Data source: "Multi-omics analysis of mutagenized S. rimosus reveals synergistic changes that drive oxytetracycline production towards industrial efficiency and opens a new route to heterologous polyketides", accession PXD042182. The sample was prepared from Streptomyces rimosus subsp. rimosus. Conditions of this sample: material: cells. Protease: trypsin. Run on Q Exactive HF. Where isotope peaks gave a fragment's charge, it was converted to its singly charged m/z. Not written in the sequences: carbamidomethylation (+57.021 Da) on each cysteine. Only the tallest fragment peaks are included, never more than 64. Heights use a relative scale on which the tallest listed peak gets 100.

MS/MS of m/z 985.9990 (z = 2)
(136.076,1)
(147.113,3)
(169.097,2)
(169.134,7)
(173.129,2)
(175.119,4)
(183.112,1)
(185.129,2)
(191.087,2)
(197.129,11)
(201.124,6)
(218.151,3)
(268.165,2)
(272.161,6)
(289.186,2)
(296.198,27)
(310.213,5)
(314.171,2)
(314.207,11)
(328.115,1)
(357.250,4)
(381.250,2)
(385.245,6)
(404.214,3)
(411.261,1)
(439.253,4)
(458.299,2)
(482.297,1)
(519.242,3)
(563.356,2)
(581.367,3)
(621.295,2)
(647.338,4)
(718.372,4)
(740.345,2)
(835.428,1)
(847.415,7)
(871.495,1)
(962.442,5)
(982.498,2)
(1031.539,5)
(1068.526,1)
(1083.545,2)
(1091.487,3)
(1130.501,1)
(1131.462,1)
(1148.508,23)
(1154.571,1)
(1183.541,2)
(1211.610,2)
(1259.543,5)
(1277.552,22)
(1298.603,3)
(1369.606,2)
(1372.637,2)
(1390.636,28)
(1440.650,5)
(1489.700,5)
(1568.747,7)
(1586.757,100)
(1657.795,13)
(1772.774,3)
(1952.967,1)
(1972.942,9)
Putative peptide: LSLAPVIEGEDEAKDDAAK - almost certain
PTMs: none; Formula: C84H139N21O33; Share of listed intensity explained: 86%; Bonds covered: 17 of 18; From protein: Polyribonucleotide nucleotidyltransferase (pnp, A0ABY3YWZ8); Residues: 718-736; Protein's organism: Streptomyces rimosus; Neutral mass: 1969.983 Da
Labelled peaks: 1586.76 = y(15)+ | 1390.64 = y(13)+ | 296.20 = b(3)-H2O+ | 1148.51 = y(11)+ | 1277.55 = y(12)+ | 1657.80 = y(16)+ | 197.13 = internal PV | 314.21 = b(3)+ | 1568.75 = y(15)-H2O+ | 169.13 = internal PV-CO | 847.42 = y(8)+ | 201.12 = b(2)+ | 272.16 = y(3)-NH3+ | 385.25 = b(4)+ | 310.21 = internal PVI | 962.44 = y(9)+ | 1259.54 = y(12)-H2O+ | 1489.70 = y(14)+ | 357.25 = a(4)+ | 439.25 = internal PVIE | 647.34 = y(6)+ | 718.37 = y(7)+ | 1091.49 = y(10)+ | 581.37 = b(6)+ | 519.24 = y(5)+ | 147.11 = y(1)+ | 404.21 = y(4)+ | 218.15 = y(2)+ | 289.19 = y(3)+ | 268.17 = internal APV | 173.13 = a(2)+ | 1372.64 = y(13)-H2O+ | 563.36 = b(6)-H2O+ | 169.10 = internal AP | 381.25 = internal LAPV | 185.13 = internal LA | 482.30 = b(5)+ | 1130.50 = y(11)-H2O+ | 183.11 = b(2)-H2O+